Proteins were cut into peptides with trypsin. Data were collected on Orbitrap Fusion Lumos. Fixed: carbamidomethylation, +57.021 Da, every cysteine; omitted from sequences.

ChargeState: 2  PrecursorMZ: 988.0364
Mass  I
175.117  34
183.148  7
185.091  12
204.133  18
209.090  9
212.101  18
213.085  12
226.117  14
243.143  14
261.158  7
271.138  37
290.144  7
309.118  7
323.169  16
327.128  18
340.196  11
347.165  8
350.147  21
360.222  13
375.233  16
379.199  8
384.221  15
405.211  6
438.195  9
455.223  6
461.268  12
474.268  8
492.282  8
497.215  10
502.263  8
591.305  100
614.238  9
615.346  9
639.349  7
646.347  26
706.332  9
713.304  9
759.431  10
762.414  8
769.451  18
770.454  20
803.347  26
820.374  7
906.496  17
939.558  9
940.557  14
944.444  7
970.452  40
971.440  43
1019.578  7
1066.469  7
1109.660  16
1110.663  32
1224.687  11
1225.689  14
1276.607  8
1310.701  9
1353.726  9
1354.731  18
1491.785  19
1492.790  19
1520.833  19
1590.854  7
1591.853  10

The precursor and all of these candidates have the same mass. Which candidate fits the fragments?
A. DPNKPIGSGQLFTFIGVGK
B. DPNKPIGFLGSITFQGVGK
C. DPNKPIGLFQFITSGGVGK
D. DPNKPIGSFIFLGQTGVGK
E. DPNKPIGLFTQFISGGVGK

D, namely DPNKPIGSFIFLGQTGVGK.

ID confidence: fairly high, 90%
Annotation:
  204.13 y2
  360.22 y4
  461.27 y5
  646.35 y7
  759.43 y8
  906.50 y9
  1019.58 y10
  1310.70 y13
  1520.83 y15
  213.09 b2
  327.13 b3
  455.22 b4
  309.12 b3-H2O
  438.20 b4-NH3
  185.09 a2